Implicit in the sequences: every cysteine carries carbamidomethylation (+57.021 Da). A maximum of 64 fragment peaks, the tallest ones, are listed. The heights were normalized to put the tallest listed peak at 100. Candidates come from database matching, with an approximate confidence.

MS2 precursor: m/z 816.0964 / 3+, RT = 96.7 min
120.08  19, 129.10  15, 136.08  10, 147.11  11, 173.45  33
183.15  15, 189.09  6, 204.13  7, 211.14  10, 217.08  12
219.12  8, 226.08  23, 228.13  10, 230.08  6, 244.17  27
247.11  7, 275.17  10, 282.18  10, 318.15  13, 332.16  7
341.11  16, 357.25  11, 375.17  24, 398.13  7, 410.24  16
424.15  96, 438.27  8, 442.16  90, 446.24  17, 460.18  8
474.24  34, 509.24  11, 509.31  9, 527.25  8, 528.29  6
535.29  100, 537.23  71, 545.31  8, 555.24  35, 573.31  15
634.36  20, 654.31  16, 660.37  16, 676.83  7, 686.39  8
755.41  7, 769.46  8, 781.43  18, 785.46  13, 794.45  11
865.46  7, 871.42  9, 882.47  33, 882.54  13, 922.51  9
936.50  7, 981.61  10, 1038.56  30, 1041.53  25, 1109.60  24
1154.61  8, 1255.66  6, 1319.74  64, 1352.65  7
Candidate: GN[Ammonia-loss]ADTIVGGIM[Oxidation]VPIAGVTFVPYAGK
Certainty: 70%
Also possible: something unlisted (prob. 30%)
Assignments:
120.08  19 <imm. F>, 129.10  15 <y1-H2O>, 136.08  10 <imm. Y>, 147.11  11 <y1>, 173.45  33 <unassigned>
183.15  15 <internal-PI-CO>, 189.09  6 <internal-DT-CO>, 204.13  7 <y2>, 211.14  10 <internal-PI>, 217.08  12 <internal-DT>
219.12  8 <internal-M[Oxidation]V-CO>, 226.08  23 <b3>, 228.13  10 <internal-GGI>, 230.08  6 <unassigned>, 244.17  27 <unassigned>
247.11  7 <internal-M[Oxidation]V>, 275.17  10 <y3>, 282.18  10 <internal-PIA>, 318.15  13 <internal-GIM[Oxidation]>, 332.16  7 <internal-PYA>
341.11  16 <b4>, 357.25  11 <unassigned>, 375.17  24 <internal-GGIM[Oxidation]>, 398.13  7 <unassigned>, 410.24  16 <unassigned>
424.15  96 <b5-H2O>, 438.27  8 <internal-PIAGV>, 442.16  90 <b5>, 446.24  17 <unassigned>, 460.18  8 <unassigned>
474.24  34 <unassigned>, 509.24  11 <unassigned>, 509.31  9 <unassigned>, 527.25  8 <a6>, 528.29  6 <unassigned>
535.29  100 <y5>, 537.23  71 <b6-H2O>, 545.31  8 <unassigned>, 555.24  35 <b6>, 573.31  15 <unassigned>
634.36  20 <y6>, 654.31  16 <b7>, 660.37  16 <y13(2+)>, 676.83  7 <unassigned>, 686.39  8 <unassigned>
755.41  7 <unassigned>, 769.46  8 <unassigned>, 781.43  18 <y7>, 785.46  13 <unassigned>, 794.45  11 <unassigned>
865.46  7 <unassigned>, 871.42  9 <unassigned>, 882.47  33 <y8>, 882.54  13 <unassigned>, 922.51  9 <unassigned>
936.50  7 <unassigned>, 981.61  10 <unassigned>, 1038.56  30 <y10>, 1041.53  25 <unassigned>, 1109.60  24 <y11>
1154.61  8 <unassigned>, 1255.66  6 <unassigned>, 1319.74  64 <y13>, 1352.65  7 <unassigned>

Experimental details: Species in the dataset: Sulfurospirillum multivorans and Sulfurospirillum cavolei NBRC 109482. Proteomics of Sulfurospirillum multivorans and Sulfurospirillum cavolei to study fermentative hydrogen production. Cells were grown on pyruvate alone (fermentation) or pyruvate with fumarate as electron acceptor (respiration), and their proteomes were compared to identify the hydrogenase and enzymes involved in fermentation. Sample conditions: material: cells; extract: crude extract, short SDS gel cleanup. Protease used: trypsin. Instrument and fragmentation method: Orbitrap Fusion, HCD.